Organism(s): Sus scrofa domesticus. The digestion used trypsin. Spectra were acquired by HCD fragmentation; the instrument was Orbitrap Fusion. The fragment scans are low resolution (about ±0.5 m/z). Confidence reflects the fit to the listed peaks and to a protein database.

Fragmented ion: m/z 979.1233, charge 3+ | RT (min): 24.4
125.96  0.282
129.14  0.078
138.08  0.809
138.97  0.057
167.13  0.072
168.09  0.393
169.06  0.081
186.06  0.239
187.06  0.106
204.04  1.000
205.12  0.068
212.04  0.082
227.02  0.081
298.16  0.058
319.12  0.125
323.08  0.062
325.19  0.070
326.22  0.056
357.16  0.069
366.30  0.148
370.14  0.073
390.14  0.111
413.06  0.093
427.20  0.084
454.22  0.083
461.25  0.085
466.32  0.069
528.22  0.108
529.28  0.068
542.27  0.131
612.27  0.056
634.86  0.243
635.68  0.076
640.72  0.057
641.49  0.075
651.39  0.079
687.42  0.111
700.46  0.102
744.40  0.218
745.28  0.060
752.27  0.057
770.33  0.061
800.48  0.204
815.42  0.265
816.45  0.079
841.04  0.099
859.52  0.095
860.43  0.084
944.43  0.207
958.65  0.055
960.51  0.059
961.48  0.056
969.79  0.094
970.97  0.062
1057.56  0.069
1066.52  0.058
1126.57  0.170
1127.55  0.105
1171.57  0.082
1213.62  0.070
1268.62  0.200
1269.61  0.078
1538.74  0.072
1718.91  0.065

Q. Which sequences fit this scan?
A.
* VAGESQKPAEEPEGEEPNLEAGPEAADGK, probability 0.99

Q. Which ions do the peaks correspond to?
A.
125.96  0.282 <?>
129.14  0.078 <y1-H2O>
138.08  0.809 <?>
138.97  0.057 <?>
167.13  0.072 <?>
168.09  0.393 <?>
169.06  0.081 <?>
186.06  0.239 <y2-H2O>
187.06  0.106 <?>
204.04  1.000 <y2>
205.12  0.068 <?>
212.04  0.082 <?>
227.02  0.081 <?>
298.16  0.058 <?>
319.12  0.125 <y3>
323.08  0.062 <?>
325.19  0.070 <?>
326.22  0.056 <?>
357.16  0.069 <b4>
366.30  0.148 <?>
370.14  0.073 <?>
390.14  0.111 <y4>
413.06  0.093 <?>
427.20  0.084 <b5-NH3>
454.22  0.083 <?>
461.25  0.085 <y5>
466.32  0.069 <?>
528.22  0.108 <?>
529.28  0.068 <?>
542.27  0.131 <?>
612.27  0.056 <b12^2>
634.86  0.243 <y13^2>
635.68  0.076 <?>
640.72  0.057 <?>
641.49  0.075 <?>
651.39  0.079 <?>
687.42  0.111 <y7>
700.46  0.102 <b7>
744.40  0.218 <y8>
745.28  0.060 <y8 iso1>
752.27  0.057 <?>
770.33  0.061 <b15^2>
800.48  0.204 <?>
815.42  0.265 <y9>
816.45  0.079 <y9 iso1>
841.04  0.099 <?>
859.52  0.095 <?>
860.43  0.084 <?>
944.43  0.207 <y10>
958.65  0.055 <?>
960.51  0.059 <?>
961.48  0.056 <?>
969.79  0.094 <y19^2>
970.97  0.062 <?>
1057.56  0.069 <y11>
1066.52  0.058 <?>
1126.57  0.170 <b11>
1127.55  0.105 <b11 iso1>
1171.57  0.082 <y12>
1213.62  0.070 <?>
1268.62  0.200 <y13>
1269.61  0.078 <y13 iso1>
1538.74  0.072 <b15>
1718.91  0.065 <?>

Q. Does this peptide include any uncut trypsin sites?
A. No site was missed.